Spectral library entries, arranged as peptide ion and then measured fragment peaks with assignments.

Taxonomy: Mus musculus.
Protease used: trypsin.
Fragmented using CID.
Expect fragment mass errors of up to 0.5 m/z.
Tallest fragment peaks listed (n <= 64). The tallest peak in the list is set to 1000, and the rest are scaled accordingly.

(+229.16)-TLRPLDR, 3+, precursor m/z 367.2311
112.16/20; 115.05/17; 140.09/25;
158.10/21; 175.18/262 y1; 230.20/23;
247.25/57; 250.71/129 y4++; 253.16/26;
273.21/11; 279.82/21; 286.79/53;
290.17/35 y2; 300.76/531 b3++; 301.72/17;
320.30/35; 326.07/11; 328.81/18;
331.37/94 b1; 332.41/11; 340.67/56;
346.14/63; 347.62/147; 349.13/130 b4++;
350.02/15; 351.23/22; 352.71/156;
356.18/17; 357.40/18; 358.27/88;
359.08/72; 360.61/23; 361.42/120 precursor-H2O+++;
376.33/65; 385.25/23; 391.72/22;
392.45/12; 400.35/11; 403.23/39 y3;
405.84/67 b5++; 414.44/58; 416.22/16;
426.33/13; 427.33/78; 428.10/12;
435.84/43; 441.35/14; 443.26/11;
444.25/130 b2; 445.22/27 b2 isotope; 454.28/16;
461.29/37; 462.76/92; 463.39/1000 b6++;
464.94/11; 472.24/730; 474.10/15;
487.03/16; 500.28/457 y4; 501.25/38 y4 isotope;
502.29/18; 520.47/34; 541.87/41;
583.24/74
Confidence in the match: very high, 99%

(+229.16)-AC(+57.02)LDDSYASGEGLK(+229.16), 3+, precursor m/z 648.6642
230.09/21; 274.01/20; 345.04/12;
375.10/22; 376.18/619 y1; 377.22/61 y1 isotope;
409.31/16; 410.15/37 y6++; 425.11/22;
426.08/25; 436.66/14; 444.07/22;
445.67/22 y7++; 489.21/112 y2; 490.18/14 y2 isotope;
515.01/24; 518.53/27; 527.52/34;
528.13/30; 546.17/248 y3; 547.12/40 y3 isotope;
563.23/151 b8++; 578.51/12; 592.72/17;
597.63/18; 600.31/12; 606.72/157 b9++;
613.43/16; 617.81/13; 622.31/16;
626.23/139 b10-H2O++; 627.73/25; 634.98/24;
636.60/46; 639.35/62; 642.56/158 precursor-H2O+++;
675.17/56 y4; 690.83/59 b11-H2O++; 699.74/290 b11++;
706.80/18; 719.01/32; 728.32/403 b12++;
732.10/49 y5; 762.05/15; 775.65/25 b13-H2O++;
784.84/1000 b13++; 804.03/11; 819.27/30 y6;
869.97/25; 871.05/36; 872.11/17;
891.09/19; 893.36/14; 979.08/11;
1054.29/69 b7; 1055.33/12 b7 isotope; 1066.23/12;
1125.08/56; 1126.34/34; 1137.29/12;
1138.21/21; 1139.22/14; 1141.14/13;
1212.21/14
Confidence in the match: very high, 99%

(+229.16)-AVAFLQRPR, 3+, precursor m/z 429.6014
175.18/47 y1; 230.28/31; 244.53/36;
254.15/30; 261.19/18; 270.08/22;
272.24/129 y2; 278.73/23 y4++; 301.29/24 b1;
302.74/19; 318.17/24; 326.86/27;
335.36/47 y5++; 353.26/18; 376.30/93;
377.42/41; 385.76/128; 394.45/19;
400.34/83 b2; 403.37/64; 408.37/62;
409.31/21; 410.38/193 y3-H2O; 411.22/93;
412.06/164; 414.33/20; 415.51/80;
418.12/18; 420.54/54; 422.25/50;
423.90/166 precursor-H2O+++; 435.91/33; 442.74/277;
444.34/30 y7++; 470.25/17; 471.30/303 b3;
472.46/75 b3 isotope; 487.67/56; 493.86/62 y8++;
494.66/35; 496.28/27; 500.19/18;
505.31/49; 506.32/22; 508.46/166 b7++;
513.88/281; 517.50/29; 521.14/23;
522.22/50; 529.41/86; 539.25/276;
540.40/55; 546.80/164; 556.92/220 b8++;
565.93/1000; 590.17/17; 617.18/18;
618.32/413 b4; 619.34/59 b4 isotope; 635.28/40;
652.30/77; 653.25/24; 669.29/16;
731.47/76 b5
Confidence in the match: very high, 99%

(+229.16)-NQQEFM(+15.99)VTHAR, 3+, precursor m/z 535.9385
236.63/23; 245.00/26; 246.12/26;
292.03/31 y5++; 336.16/35; 365.27/82 y6++ or b4++;
369.12/86; 383.03/62 y3; 400.24/71;
407.16/24; 424.91/23; 439.07/184 y7++ or b5++;
459.37/42; 464.74/27; 468.11/55;
472.16/42 b2; 473.69/150; 482.37/36;
483.16/288; 484.05/101 y4; 485.42/27;
494.76/23; 497.10/27; 499.90/73;
500.63/163; 502.74/29; 503.85/156 y8++;
505.54/23; 508.74/78; 509.80/83;
511.07/19; 512.08/81 b6++; 512.83/31;
514.60/1000; 517.87/91; 518.86/30;
519.71/21; 520.53/584; 523.71/34;
524.35/40; 526.89/121; 529.97/348 precursor-H2O+++;
555.21/79; 583.12/140 y5; 584.22/23 y5 isotope;
600.13/41 b3; 608.39/25; 612.38/49;
619.26/128; 660.12/94; 660.90/27;
665.95/30; 671.14/45; 671.97/21;
680.71/27 b9++; 716.09/30; 725.39/24;
729.04/185; 730.07/120; 731.07/21;
807.16/44; 876.23/47 b5; 877.25/51 y7;
1023.21/31 b6
Confidence in the match: very high, 99%